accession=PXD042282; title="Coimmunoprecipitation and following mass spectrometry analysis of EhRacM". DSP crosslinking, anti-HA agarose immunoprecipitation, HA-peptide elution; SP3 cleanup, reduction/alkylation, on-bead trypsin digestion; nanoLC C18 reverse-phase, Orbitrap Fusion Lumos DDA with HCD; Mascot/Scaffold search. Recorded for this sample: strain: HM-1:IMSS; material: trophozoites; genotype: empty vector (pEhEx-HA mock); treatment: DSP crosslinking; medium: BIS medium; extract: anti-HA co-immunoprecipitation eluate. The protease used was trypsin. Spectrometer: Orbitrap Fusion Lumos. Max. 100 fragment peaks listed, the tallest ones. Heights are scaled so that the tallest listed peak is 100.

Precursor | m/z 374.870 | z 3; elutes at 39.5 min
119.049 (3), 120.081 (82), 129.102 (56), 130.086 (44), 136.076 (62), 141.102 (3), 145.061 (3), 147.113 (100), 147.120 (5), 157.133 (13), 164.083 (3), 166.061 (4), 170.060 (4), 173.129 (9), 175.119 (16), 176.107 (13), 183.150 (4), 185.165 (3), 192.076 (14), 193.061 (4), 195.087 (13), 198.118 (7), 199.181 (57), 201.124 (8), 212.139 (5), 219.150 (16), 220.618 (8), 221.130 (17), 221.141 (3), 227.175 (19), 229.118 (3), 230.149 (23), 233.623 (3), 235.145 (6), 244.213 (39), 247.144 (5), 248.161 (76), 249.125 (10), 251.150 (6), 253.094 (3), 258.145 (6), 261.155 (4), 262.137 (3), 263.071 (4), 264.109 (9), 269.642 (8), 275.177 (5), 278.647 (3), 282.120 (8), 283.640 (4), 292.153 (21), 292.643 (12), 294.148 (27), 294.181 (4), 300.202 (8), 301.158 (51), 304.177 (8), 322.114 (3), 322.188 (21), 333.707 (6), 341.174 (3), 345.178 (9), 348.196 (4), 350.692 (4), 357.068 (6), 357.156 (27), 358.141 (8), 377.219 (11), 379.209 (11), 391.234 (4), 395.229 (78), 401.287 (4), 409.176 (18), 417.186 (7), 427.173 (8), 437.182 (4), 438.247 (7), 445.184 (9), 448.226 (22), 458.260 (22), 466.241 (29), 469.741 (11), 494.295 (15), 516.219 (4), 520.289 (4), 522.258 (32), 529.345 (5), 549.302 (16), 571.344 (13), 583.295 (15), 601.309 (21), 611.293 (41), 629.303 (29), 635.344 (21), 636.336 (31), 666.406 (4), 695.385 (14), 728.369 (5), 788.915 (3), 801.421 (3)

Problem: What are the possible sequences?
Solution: AIHGSYVFTK 99%

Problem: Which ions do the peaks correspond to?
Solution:
120.081: F immonium
129.102: y1-H2O
130.086: y1-NH3
136.076: Y immonium
145.061: int GS
147.113: y1
157.133: a2
195.087: int HG
198.118: y3^2+
219.150: int VF-CO
221.130: int FT-CO
230.149: y2-H2O
233.623: b5^2+
247.144: int VF
248.161: y2
249.125: int FT
251.150: int IH
264.109: int HGS-H2O
282.120: int HGS
304.177: b3-H2O
322.188: b3
377.219: y3-H2O
379.209: b4
395.229: y3
438.247: a5
445.184: int HGSY
448.226: b5-H2O
466.241: b5
469.741: y8^2+
494.295: y4
601.309: a6
611.293: b6-H2O
629.303: b6
728.369: b7
801.421: y7

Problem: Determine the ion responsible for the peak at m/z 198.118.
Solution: m/z 198.118: y3^2+, the last 3 residues (FTK), charge 2+.

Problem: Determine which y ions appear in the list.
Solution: y1, y2, y3, y4, y7 and y8.

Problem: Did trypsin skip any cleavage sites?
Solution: No.